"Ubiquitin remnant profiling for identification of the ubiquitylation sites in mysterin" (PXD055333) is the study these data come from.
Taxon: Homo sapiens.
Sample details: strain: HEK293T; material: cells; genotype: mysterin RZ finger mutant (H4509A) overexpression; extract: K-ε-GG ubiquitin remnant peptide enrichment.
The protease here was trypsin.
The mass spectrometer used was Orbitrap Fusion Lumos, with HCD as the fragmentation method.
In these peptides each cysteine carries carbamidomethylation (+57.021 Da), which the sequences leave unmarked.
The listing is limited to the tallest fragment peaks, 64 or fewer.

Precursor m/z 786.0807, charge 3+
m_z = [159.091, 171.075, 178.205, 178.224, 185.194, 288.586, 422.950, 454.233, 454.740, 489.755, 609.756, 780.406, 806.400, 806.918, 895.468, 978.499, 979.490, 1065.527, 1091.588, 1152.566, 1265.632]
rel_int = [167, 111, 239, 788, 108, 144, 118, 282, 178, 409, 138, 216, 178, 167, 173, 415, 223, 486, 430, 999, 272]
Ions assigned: 780.406 (y5+), 1065.527 (y8+), 1152.566 (y9+), 1265.632 (y10+), 454.233 (b8++), 978.499 (b9+), 489.755 (b9++), 1091.588 (b10+)
Peptide: ERNPPLAEALLSGDLEK[GG]FSR - 90%
Chemical formula: C102H166N30O34
Precursor error: +0.8 ppm
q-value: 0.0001
From protein: Protein DDI1 homolog 2 (DDI2, Q5TDH0)
Protein's organism: Homo sapiens